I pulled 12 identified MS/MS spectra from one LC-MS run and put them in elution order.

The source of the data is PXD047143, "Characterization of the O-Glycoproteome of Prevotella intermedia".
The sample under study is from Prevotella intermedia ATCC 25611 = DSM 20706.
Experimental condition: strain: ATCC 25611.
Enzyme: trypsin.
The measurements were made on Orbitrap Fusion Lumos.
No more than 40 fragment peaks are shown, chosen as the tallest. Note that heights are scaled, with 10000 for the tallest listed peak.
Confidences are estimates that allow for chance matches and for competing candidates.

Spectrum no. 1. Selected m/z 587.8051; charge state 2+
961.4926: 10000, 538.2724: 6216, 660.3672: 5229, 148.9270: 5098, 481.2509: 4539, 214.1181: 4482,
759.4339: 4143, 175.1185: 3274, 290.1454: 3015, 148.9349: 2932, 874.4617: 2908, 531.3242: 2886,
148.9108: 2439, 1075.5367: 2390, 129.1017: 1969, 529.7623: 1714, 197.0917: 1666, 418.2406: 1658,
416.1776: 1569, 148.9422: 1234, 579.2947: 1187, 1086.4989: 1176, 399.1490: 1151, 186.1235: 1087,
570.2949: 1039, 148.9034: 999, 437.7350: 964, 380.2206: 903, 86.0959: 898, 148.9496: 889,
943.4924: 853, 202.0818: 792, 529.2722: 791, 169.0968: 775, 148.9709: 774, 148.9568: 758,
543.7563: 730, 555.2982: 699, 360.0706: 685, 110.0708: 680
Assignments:
86.0959,L/I immonium
175.1185,y1+
186.1235,a2+
197.0917,b2-NH3+
202.0818,internal NS
214.1181,b2+
290.1454,y2+
380.2206,y6++
399.1490,b4-NH3+
416.1776,b4+
418.2406,y3+
437.7350,y7++
481.2509,y8++
529.2722,y9-H2O++
529.7623,y9-NH3++
531.3242,y4+
538.2724,y9++
579.2947,prec-NH3++
660.3672,y5+
759.4339,y6+
874.4617,y7+
961.4926,y8+
1075.5367,y9+
Match: VNSDVELKDR
Est. probability: 99%
Competing matches: none in contention
Modifications: none | Bond coverage: 9 of 9 | Protein: Small ribosomal subunit protein uS5 (rpsE, A0A1P8JJQ5) | Protein positions: 8-17 | Taxon: Prevotella intermedia

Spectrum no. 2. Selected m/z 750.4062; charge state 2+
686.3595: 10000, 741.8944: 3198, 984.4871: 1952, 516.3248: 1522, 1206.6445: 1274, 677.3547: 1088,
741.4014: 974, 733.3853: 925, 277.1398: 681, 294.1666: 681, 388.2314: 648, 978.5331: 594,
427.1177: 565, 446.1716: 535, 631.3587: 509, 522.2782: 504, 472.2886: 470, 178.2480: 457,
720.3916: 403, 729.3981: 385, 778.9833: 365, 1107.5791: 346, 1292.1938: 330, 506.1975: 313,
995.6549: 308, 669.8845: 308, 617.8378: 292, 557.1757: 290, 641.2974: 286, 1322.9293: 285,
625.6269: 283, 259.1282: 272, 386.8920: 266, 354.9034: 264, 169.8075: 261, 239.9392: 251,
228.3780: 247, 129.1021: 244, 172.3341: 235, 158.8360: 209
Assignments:
129.1021,y1-H2O+
277.1398,b2-NH3+
294.1666,b2+
516.3248,y4+
522.2782,b4+
631.3587,y5+
677.3547,b11++
741.4014,prec-H2O++
741.8944,prec-NH3++
978.5331,y8+
984.4871,b8+
1107.5791,y9+
1206.6445,y10+
Match: HRVELYADNVRK
Est. probability: 99%
Competing matches: none in contention
Modifications: none | Bond coverage: 6 of 11

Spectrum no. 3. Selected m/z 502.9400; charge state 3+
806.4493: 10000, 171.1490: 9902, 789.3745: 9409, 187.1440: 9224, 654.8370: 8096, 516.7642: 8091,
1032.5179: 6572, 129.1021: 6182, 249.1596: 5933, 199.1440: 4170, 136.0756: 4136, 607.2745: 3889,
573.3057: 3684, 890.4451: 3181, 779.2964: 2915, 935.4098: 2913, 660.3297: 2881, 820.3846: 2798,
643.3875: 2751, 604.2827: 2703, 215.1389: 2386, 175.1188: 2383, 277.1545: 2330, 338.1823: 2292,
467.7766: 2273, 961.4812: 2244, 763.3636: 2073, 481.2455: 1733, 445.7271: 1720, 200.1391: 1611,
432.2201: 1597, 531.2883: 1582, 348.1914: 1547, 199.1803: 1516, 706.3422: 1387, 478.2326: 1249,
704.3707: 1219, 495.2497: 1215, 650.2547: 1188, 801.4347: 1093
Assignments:
136.0756,Y immonium
171.1490,a2+
175.1188,y1+
199.1440,b2+
249.1596,internal YI-CO
277.1545,internal YI
338.1823,y2+
348.1914,internal YIA
445.7271,y7++
481.2455,y8++
516.7642,y9++
573.3057,y10++
604.2827,y4+
654.8370,y11++
704.3707,y12++
890.4451,y7+
961.4812,y8+
1032.5179,y9+
Match: VVYIAATGKHEYR
Est. probability: 99%
Competing matches: none in contention
Modifications: none | Bond coverage: 9 of 12

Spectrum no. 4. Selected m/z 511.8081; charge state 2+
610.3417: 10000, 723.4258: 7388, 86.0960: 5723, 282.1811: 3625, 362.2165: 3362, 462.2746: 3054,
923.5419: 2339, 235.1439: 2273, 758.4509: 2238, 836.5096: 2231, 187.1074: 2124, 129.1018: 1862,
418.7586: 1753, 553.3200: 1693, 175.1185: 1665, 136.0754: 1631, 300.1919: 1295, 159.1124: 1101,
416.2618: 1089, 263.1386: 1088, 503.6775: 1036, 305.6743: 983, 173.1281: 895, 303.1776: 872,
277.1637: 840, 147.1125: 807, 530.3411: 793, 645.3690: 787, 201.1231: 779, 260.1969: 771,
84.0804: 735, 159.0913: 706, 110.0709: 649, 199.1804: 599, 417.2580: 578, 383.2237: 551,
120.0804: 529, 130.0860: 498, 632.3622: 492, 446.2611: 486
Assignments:
86.0960,L/I immonium
110.0709,H immonium
159.1124,a2+
173.1281,internal SI-CO
175.1185,y1+
187.1074,b2+
201.1231,internal SI
277.1637,y4++
282.1811,b3-H2O+
300.1919,b3+
303.1776,y2+
305.6743,y5++
362.2165,y6++
416.2618,y3+
418.7586,y7++
462.2746,y8++
553.3200,y4+
610.3417,y5+
723.4258,y6+
836.5096,y7+
923.5419,y8+
Match: VSILGHLQR
Est. probability: 99%
Competing matches: none in contention
Modifications: none | Bond coverage: 8 of 8 | Protein: ATP-dependent 6-phosphofructokinase (pfkA, A0A246ETY6) | Protein positions: 250-258 | Taxon: Prevotella intermedia
Likely also present: YVLDLGGKR/2 at m/z 510.79, with b2+ 263.1386, y4+ 417.2580, y5+ 530.3411, y6+ 645.3690, y7+ 758.4509

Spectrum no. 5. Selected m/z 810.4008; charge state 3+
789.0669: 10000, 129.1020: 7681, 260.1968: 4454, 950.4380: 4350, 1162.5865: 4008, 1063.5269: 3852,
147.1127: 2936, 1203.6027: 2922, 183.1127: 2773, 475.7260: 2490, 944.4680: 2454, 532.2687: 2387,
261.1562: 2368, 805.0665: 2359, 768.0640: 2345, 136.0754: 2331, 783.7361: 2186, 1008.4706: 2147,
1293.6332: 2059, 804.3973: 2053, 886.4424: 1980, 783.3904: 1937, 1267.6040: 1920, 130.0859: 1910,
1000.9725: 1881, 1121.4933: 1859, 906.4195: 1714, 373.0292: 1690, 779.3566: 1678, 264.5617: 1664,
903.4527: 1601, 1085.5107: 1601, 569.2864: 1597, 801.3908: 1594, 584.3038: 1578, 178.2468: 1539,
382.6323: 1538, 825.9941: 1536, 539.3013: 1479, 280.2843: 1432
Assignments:
129.1020,y1-H2O+
130.0859,y1-NH3+
136.0754,Y immonium
147.1127,y1+
260.1968,y2+
475.7260,b8++
532.2687,b9++
789.0669,prec-CH4SO+++
804.3973,prec-H2O+++
886.4424,b8-CH4SO+
944.4680,y8-CH4SO+
950.4380,b8+
1008.4706,y8+
1063.5269,b9+
1085.5107,b18++
1162.5865,b10+
1203.6027,y10-CH4SO+
1267.6040,y10+
1293.6332,b11+
Match: RPGLM(ox)YTDLVMKDM(ox)NDKEIK
Est. probability: 90%
Competing matches: none in contention
Modifications: oxidation on M5 and oxidation on M14 | Bond coverage: 7 of 19

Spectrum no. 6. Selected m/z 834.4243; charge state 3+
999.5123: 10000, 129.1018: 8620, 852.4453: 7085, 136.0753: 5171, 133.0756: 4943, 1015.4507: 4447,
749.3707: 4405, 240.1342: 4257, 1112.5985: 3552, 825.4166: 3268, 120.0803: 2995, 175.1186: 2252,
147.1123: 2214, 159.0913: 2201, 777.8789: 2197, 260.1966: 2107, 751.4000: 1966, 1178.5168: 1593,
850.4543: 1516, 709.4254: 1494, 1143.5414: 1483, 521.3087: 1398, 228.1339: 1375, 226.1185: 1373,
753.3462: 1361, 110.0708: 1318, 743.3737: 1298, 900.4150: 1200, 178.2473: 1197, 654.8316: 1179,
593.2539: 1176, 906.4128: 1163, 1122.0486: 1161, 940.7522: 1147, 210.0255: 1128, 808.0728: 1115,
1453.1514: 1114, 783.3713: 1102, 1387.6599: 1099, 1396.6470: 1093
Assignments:
120.0803,F immonium
129.1018,y1-H2O+
147.1123,y1+
228.1339,internal LN
240.1342,b2-H2O+
260.1966,y2+
521.3087,y4+
709.4254,b6-H2O+
743.3737,b13-NH3++
751.4000,y6+
825.4166,b14++
852.4453,y7+
999.5123,y8+
1112.5985,y9+
Match: EKIDKLNQADSM(ox)IFTTENFLK
Est. probability: 90%
Competing matches: none in contention
Modifications: oxidation on M12 | Bond coverage: 7 of 20 | Protein: Chaperone protein DnaK (dnaK, A0A2G8I9B2) | Protein positions: 526-546 | Taxon: Prevotella intermedia

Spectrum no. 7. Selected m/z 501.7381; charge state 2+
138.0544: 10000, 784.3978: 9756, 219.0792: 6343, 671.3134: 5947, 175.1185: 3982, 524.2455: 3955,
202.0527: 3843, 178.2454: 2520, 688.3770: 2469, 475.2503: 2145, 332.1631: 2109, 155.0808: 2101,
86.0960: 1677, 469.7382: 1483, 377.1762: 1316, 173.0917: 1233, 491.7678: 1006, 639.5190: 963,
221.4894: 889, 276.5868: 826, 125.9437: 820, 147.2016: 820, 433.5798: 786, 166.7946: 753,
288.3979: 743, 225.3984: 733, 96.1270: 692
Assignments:
86.0960,L/I immonium
155.0808,b2-CH4SO+
175.1185,y1+
219.0792,b2+
332.1631,b3+
377.1762,y3+
469.7382,prec-CH4SO++
524.2455,y4+
671.3134,y5+
784.3978,y6+
Match: AM(ox)LFFSDR
Est. probability: 99%
Competing matches: none in contention
Modifications: oxidation on M2 | Bond coverage: 5 of 7

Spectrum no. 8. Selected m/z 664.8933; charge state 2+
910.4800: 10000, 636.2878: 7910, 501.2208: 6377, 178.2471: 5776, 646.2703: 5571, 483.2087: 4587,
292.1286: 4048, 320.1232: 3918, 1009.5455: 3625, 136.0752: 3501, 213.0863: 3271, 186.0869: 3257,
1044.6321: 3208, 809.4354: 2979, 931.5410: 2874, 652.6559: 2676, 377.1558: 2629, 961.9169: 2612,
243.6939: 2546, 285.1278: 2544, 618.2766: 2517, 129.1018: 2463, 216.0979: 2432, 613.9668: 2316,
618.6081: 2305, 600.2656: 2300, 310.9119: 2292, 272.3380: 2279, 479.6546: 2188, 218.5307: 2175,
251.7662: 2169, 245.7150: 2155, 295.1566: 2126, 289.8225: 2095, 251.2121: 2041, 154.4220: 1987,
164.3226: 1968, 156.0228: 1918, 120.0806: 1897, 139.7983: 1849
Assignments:
129.1018,y1-H2O+
186.0869,b2+
931.5410,y8+
1044.6321,y9+
Match: ANVLEQSLLTLK
Est. probability: 90%
Competing matches: none in contention
Modifications: none | Bond coverage: 3 of 11

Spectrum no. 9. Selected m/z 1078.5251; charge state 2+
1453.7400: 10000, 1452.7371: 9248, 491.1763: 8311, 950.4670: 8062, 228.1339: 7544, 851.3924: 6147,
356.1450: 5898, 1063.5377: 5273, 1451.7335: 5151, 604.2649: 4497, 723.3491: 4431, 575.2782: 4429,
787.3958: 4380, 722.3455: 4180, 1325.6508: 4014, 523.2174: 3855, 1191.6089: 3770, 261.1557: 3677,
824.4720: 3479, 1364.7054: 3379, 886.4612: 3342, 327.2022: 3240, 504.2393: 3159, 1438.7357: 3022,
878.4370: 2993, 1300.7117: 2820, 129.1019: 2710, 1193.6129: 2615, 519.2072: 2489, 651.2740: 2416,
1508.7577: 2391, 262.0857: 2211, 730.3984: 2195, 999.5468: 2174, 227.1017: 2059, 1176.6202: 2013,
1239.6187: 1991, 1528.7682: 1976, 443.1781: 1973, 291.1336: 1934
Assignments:
129.1019,y1-H2O+
523.2174,y5+
651.2740,y6+
787.3958,y8-CH4SO+
851.3924,y8+
886.4612,y9-CH4SO+
950.4670,y9+
999.5468,y10-CH4SO+
1063.5377,y10+
1176.6202,y11+
1300.7117,y13-CH4SO+
1364.7054,y13+
Match: VSSPEEYSTLIVSLQGM(ox)DGK
Est. probability: 90%
Competing matches: none in contention
Modifications: oxidation on M17 | Bond coverage: 7 of 19

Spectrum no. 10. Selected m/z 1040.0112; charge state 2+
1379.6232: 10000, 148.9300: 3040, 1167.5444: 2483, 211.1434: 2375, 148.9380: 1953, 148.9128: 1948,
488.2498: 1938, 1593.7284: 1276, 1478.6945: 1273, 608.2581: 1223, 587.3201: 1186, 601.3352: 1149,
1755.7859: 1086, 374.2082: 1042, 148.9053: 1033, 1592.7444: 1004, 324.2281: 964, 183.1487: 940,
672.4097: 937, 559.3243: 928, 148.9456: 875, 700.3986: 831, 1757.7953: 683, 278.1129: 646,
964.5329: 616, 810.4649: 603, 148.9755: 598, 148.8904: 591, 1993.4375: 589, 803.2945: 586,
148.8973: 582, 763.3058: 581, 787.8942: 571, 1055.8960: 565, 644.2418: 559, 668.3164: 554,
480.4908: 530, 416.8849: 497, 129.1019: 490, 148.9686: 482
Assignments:
183.1487,a2+
211.1434,b2+
278.1129,internal YN
324.2281,b3+
374.2082,internal PIY
488.2498,internal PIYN
587.3201,internal PIYNV
601.3352,b5+
668.3164,y5+
672.4097,a6+
700.3986,b6+
1167.5444,y10+
1379.6232,y12+
1478.6945,y13+
1592.7444,y14+
1755.7859,y15+
Match: IPIYNVPDGEAEIC(cam)GYLR
Est. probability: 90%
Competing matches: none in contention
Modifications: carbamidomethylation on C14 | Bond coverage: 7 of 17

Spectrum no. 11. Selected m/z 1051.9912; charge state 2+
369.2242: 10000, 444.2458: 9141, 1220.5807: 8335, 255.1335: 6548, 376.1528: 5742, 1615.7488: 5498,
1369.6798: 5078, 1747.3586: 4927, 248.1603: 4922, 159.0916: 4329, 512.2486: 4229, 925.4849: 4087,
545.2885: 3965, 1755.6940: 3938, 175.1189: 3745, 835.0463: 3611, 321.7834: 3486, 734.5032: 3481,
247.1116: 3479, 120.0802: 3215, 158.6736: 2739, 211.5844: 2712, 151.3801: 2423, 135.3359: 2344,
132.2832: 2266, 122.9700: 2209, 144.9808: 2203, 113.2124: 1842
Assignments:
159.0916,W immonium
175.1189,y1+
247.1116,b2+
369.2242,y3+
376.1528,b3+
925.4849,y7+
1369.6798,y11+
Match: VM(ox)ELMNTVDEWIQEPPR
Est. probability: 90%
Competing matches: none in contention
Modifications: oxidation on M2 | Bond coverage: 6 of 16 | Protein: Elongation factor Tu (tuf, A0A2G9IHV0) | Protein positions: 190-206 | Taxon: Prevotella intermedia

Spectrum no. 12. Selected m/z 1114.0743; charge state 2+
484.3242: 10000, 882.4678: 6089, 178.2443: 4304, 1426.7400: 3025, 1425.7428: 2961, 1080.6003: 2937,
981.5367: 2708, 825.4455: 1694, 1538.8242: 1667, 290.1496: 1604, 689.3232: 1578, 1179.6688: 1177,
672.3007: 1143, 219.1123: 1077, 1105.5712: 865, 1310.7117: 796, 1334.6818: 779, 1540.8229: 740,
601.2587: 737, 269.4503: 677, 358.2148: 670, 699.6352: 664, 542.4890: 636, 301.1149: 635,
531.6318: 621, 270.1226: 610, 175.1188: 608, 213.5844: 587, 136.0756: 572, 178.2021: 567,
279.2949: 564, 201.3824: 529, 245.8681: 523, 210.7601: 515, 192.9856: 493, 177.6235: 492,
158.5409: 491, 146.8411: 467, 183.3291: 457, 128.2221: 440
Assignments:
175.1188,y1+
219.1123,b2+
290.1496,b3+
301.1149,internal DNA
484.3242,y4+
601.2587,b6-NH3+
672.3007,b7-NH3+
689.3232,b7+
825.4455,y7+
882.4678,y8+
981.5367,y9+
1080.6003,y10+
1179.6688,y11+
1310.7117,y12+
1425.7428,y13+
1426.7400,y13+ isotope
1538.8242,y14+
Match: AFAVDNAIDMVVVGPEDPLVR
Est. probability: 99%
Competing matches: none in contention
Modifications: none | Bond coverage: 12 of 20 | Protein: Phosphoribosylamine--glycine ligase (purD, A0A2M8TRK2) | Protein positions: 56-76 | Taxon: Prevotella intermedia